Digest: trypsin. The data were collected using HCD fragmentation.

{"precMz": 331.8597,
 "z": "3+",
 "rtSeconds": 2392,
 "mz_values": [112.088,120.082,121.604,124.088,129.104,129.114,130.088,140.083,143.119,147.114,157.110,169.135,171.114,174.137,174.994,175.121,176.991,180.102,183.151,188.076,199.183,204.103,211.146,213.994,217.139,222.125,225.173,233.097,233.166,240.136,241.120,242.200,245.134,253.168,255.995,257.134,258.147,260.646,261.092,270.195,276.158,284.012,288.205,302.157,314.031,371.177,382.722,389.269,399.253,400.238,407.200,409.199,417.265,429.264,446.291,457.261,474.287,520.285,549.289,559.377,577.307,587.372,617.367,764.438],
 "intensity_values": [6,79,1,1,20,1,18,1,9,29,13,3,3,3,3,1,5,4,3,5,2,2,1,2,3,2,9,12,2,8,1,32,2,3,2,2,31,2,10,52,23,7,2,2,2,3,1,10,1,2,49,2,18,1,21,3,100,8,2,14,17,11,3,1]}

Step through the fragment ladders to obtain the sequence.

Precursor: m/z 331.8597; charge: 3+; neutral mass: 992.557 Da.

y series, read from the C-terminus, starting from water plus a proton (19.018):
y1 147.114: +128.096 = K
y2 276.158: +129.044 = E
y3 407.200: +131.042 = M
y4 520.285: +113.085 = L/I
y5 577.307: +57.022 = G
Remainder from the last y ion to MH+: 416.26 = a gap, not read here

Start at 1.007 (a proton) and follow the b series from the N-terminus:
b2 270.195: +269.188 = a gap that could be L/I + R
b3 417.265: +147.070 = F
b4 474.287: +57.022 = G
b5 587.372: +113.085 = L/I
Difference between MH+ less water and the last b ion: 388.18 = a gap, not read here

Sequence with mass gaps: <gap 269.188>FGLMEK. Read L as L or I.

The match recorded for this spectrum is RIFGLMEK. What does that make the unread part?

269.188 Da is RI, whose residues add up to 269.185.
Calculated mass 992.548 Da; observed 992.557 Da.

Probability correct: 99%
Peak annotations: 147.114 [y1], 276.158 [y2], 407.200 [y3], 204.103 [y3^2+], 520.285 [y4], 260.646 [y4^2+], 577.307 [y5], 270.195 [b2], 417.265 [b3], 474.287 [b4], 587.372 [b5], 129.104 [y1-H2O], 130.088 [y1-NH3], 258.147 [y2-H2O], 253.168 [b2-NH3], 399.253 [b3-H2O], 400.238 [b3-NH3], 457.261 [b4-NH3], 129.114 [a1], 242.200 [a2], 389.269 [a3], 446.291 [a4], 559.377 [a5], 143.119 [internal-GL-CO], 171.114 [internal-GL], 217.139 [internal-LM-CO], 233.097 [internal-ME-CO], 245.134 [internal-LM], 261.092 [internal-ME], 302.157 [internal-GLM], 112.088 [Imm-R-NH3], 120.082 [Imm-F]